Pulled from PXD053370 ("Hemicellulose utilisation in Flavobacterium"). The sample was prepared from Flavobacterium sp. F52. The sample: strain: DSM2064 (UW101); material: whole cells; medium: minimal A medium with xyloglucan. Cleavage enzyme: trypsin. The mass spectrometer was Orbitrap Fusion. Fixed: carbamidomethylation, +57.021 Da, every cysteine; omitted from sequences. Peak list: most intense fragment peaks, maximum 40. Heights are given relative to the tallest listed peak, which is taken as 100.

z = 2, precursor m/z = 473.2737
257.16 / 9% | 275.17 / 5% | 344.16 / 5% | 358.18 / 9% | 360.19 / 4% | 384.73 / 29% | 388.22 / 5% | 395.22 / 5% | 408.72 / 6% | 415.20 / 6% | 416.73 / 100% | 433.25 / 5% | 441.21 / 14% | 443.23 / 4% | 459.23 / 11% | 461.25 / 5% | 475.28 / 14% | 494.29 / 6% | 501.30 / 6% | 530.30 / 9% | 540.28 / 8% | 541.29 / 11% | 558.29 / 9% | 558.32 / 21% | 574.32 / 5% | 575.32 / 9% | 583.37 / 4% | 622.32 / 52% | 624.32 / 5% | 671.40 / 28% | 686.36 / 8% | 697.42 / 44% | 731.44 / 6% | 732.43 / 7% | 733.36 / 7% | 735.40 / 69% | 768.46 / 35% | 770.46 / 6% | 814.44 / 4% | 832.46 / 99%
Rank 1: IPLM(ox)TVQK (very strong, 99%)
Modifications: oxidation on M4
Chemical formula: C42H76N10O12S
Monoisotopic mass: 944.5365 Da
Precursor mass error: -3.8 ppm
Intensity explained: 72%
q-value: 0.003
Observed mass: 944.533 Da
Stretches of unproven order: T5-V6, Q7-K8
Explained peaks:
416.73 y7²⁺
832.46 y7
735.40 y6
622.32 y5
768.46 y7-CH4SO
384.73 y7-CH4SO²⁺
671.40 y6-CH4SO
558.32 y5-CH4SO
475.28 y4
459.23 internal-PLM(ox)T
358.18 internal-PLM(ox)
558.29 internal-PLM(ox)TV
257.16 y2-H2O
686.36 internal-PLM(ox)TVQ
275.17 y2
814.44 y7-H2O